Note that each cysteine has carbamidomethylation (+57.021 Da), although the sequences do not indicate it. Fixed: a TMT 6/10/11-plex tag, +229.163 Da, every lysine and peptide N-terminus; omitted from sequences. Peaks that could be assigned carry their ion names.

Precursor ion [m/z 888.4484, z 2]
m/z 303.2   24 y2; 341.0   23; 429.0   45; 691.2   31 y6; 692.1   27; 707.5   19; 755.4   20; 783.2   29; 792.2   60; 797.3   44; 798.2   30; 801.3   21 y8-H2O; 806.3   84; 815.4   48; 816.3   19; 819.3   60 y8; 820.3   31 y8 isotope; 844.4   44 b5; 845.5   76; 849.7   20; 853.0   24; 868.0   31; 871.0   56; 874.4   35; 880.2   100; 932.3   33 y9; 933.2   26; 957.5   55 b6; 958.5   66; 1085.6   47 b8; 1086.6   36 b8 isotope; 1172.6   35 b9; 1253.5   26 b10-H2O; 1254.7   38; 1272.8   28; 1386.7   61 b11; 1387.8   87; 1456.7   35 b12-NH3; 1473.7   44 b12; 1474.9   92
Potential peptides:
- LNCQVIGASVDSHF (prob. 99%)
PTMs: only the fixed ones
Calculated mass: 1774.8875 Da
Mass error: -3.0 ppm
Explained intensity: 34%
Cleavages seen: 6 of 13
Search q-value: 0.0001
Observed mass: 1774.882 Da
Specificity: one end was not made by the enzyme
Order taken from the database: L1-V5, G7-A8, V10-D11, H13-F14

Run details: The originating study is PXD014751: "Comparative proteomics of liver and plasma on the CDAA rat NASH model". Biological source: Rattus norvegicus. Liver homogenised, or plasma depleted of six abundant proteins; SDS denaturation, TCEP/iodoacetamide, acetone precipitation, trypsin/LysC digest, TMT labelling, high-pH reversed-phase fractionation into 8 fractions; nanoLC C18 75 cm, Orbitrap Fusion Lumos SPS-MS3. Sample details: strain: Han Wistar (RjHan:WI); time: 12 weeks on diet; diet: CDAA and CSAA animals mixed in one TMT plex. Protein digestion was performed with trypsin. Fragmentation by CID; spectra measured on Orbitrap Fusion Lumos. Fragment masses are of low resolution, good to about 0.5 m/z.